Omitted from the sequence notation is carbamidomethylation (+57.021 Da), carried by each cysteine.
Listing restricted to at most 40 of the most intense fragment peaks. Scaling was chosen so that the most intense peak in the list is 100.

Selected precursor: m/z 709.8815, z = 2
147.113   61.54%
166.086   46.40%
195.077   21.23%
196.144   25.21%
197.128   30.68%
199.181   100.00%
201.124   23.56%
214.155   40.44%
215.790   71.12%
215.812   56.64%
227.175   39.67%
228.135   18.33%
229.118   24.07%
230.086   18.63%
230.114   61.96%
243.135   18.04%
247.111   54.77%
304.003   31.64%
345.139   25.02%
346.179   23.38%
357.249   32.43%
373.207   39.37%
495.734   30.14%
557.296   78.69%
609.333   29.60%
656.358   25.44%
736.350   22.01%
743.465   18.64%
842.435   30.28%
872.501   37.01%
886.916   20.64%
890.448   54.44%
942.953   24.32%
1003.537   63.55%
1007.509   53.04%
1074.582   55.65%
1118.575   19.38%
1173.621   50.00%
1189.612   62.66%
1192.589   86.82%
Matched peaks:
147.113	y1
736.350	y6
1007.509	y9
1192.589	y11
227.175	b2
199.181	a2
Best candidate: LIGQGTIEESMLK 90%
PTMs: none; Monoisotopic mass: 1417.7487 Da; Precursor error: -0.2 ppm; Share of listed intensity explained: 22%; Bonds covered: 4 of 12; Neutral mass: 1417.748 Da; Residues the ladder does not order: G3-Q4, G5-I7, E8-L12
Another precursor seems to contribute: TQDAMEAALLVEK/2 at m/z 709.86, with b2 230.114, b3 345.139, y7 743.465, y10 1074.582, y11 1189.612

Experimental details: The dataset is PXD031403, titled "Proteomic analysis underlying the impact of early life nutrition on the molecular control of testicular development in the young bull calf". This one is from Bos taurus. Recorded for this sample: material: testes parenchyma. The peptides result from digestion with trypsin. The peptide ions were fragmented by HCD; the mass spectrometer was Q Exactive.